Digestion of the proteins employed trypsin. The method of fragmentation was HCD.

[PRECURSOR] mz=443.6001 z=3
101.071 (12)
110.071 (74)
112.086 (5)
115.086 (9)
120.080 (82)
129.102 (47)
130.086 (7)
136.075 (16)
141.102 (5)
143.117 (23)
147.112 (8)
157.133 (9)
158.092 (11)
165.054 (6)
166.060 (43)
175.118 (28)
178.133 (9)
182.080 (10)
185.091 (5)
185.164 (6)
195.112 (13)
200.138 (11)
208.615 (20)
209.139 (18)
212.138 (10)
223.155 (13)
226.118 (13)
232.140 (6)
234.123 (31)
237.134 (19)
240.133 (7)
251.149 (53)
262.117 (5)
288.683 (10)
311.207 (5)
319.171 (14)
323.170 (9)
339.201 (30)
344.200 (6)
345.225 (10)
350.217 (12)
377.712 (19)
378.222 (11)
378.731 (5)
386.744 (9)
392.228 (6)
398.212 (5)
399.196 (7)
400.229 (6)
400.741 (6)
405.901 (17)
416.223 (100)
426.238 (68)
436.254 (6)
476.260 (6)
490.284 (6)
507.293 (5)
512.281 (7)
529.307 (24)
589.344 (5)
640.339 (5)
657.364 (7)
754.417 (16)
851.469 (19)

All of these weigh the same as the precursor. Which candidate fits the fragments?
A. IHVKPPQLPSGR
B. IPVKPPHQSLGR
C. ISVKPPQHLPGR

Choice A (IHVKPPQLPSGR). b and y ions that find a matching peak: 15 for A, 3 for B and 2 for C.

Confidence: 99%
Matched peaks: 101.071: immonium Q, 110.071: immonium H, 112.086: immonium R-NH3, 158.092: y1-NH3+, 175.118: y1+, 185.091: int. PS, 195.112: int. PP, 208.615: y4++, 209.139: int. HV-CO, 223.155: a2+, 226.118: int. PQ, 232.140: y2+, 237.134: int. HV, 251.149: b2+, 319.171: y3+, 323.170: int. PPQ, 339.201: int. PQL, 350.217: b3+, 377.712: y7++, 392.228: b7-NH3++, 398.212: y4-H2O+, 399.196: y4-NH3+, 400.741: b7++, 405.901: y11+++, 416.223: y4+, 426.238: y8++, 436.254: int. PPQL, 490.284: y9++, 512.281: y5-NH3+, 529.307: y5+, 640.339: y6-NH3+, 657.364: y6+, 754.417: y7+, 851.469: y8+